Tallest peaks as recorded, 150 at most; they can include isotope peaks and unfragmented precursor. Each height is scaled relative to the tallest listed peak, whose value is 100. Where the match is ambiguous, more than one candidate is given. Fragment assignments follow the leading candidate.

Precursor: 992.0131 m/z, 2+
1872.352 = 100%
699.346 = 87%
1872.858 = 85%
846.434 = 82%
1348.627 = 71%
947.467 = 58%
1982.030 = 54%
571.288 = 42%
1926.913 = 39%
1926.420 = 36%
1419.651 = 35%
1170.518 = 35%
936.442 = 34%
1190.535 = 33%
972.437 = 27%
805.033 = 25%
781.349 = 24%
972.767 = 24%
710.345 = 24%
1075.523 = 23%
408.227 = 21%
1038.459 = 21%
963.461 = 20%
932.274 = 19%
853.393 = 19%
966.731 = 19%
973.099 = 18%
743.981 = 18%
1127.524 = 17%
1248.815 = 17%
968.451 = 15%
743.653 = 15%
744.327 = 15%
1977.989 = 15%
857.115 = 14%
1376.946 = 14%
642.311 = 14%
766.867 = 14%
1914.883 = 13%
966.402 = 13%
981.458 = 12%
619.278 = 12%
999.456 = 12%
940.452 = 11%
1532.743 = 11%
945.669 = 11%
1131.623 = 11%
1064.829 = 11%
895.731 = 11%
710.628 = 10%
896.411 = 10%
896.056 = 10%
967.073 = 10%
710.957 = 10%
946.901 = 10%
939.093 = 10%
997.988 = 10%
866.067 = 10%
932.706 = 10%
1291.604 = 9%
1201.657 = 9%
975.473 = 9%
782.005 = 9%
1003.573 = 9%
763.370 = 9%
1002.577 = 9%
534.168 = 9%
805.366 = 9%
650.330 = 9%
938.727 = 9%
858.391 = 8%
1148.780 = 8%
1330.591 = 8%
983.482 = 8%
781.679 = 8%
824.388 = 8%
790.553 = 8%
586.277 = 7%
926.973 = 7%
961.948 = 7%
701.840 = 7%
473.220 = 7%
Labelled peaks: 1002.577 = y10; 1201.657 = y13; 853.393 = b8; 981.458 = b10; 1038.459 = b11; 963.461 = b10-H2O; 983.482 = prec-NH3++; 1003.573 = y10 iso1
Candidate: ALMTAMYAGAGVPVVFTGAR
Estimated confidence: 30%
Runners-up: other (70%)
Precursor neutral mass: 1982.012 Da

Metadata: The biological source of the sample is Pythium sp. PV So7. Digestion was done with trypsin. Note that the instrument was Bruker Daltonics micrOTOF series.